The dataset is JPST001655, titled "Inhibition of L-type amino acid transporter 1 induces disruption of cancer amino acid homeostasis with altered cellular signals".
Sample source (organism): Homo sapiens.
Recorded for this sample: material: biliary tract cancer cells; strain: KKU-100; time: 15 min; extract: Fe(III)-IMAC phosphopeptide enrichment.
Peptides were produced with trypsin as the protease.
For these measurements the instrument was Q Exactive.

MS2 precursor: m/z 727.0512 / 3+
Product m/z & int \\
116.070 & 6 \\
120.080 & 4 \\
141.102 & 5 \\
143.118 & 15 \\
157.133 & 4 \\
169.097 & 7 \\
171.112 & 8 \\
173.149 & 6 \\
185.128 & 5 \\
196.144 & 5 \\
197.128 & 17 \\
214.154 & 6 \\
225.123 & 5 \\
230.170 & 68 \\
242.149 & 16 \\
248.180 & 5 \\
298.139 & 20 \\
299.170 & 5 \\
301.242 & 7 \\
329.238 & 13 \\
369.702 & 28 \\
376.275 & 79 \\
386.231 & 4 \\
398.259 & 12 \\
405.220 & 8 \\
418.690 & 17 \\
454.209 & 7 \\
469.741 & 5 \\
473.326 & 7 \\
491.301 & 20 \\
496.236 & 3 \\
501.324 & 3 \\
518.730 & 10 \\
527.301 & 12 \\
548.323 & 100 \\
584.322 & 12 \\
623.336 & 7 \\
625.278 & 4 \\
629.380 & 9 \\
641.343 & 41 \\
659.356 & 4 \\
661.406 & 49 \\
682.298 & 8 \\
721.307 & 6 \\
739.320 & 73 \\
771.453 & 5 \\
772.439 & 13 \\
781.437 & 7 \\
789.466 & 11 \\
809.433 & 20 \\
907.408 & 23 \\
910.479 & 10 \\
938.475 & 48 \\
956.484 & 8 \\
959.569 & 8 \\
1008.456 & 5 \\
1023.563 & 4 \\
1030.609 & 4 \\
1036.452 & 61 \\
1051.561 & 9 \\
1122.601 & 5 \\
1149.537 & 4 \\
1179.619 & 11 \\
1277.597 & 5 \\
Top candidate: (tmt)-VS(ph)EGGPAEIAGLQIGDK(tmt) 0.99
PTMs: a TMT 6/10/11-plex tag on the N-terminus, phosphorylation on S2 and a TMT 6/10/11-plex tag on K17; Molecular formula: C86[13C]8H158N21[15N]2O33P; Calculated mass: 2178.1339 Da; Intensity explained: 82%; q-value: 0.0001; From protein: Tax1-binding protein 3 (TAX1BP3, O14907); Taxon: Homo sapiens; Precursor neutral mass: 2178.132 Da; Order taken from the database: P6-A7
Marked peaks: 376.275: y1 | 491.301: y2 | 548.323: y3 | 661.406: y4 | 789.466: y5 | 959.569: y7 | 1030.609: y8 | 329.238: b1 | 496.236: b2 | 625.278: b3 | 682.298: b4 | 739.320: b5 | 907.408: b7 | 1036.452: b8 | 1149.537: b9 | 1277.597: b11 | 771.453: y5-H2O | 772.439: y5-NH3 | 386.231: y5-H2O++ | 398.259: b2-H3PO4 | 527.301: b3-H3PO4 | 584.322: b4-H3PO4 | 641.343: b5-H3PO4 | 721.307: b5-H2O | 809.433: b7-H3PO4 | 938.475: b8-H3PO4 | 1051.561: b9-H3PO4 | 1122.601: b10-H3PO4 | 1179.619: b11-H3PO4 | 301.242: a1 | 1008.456: a8 | 141.102: internal-PA-CO | 143.118: internal-GL-CO | 157.133: internal-IA-CO | 169.097: internal-PA | 171.112: internal-GL | 185.128: internal-IA | 214.154: internal-LQ-CO | 242.149: internal-LQ | 298.139: internal-PAE | 299.170: internal-GLQ | 230.170: cleaved tag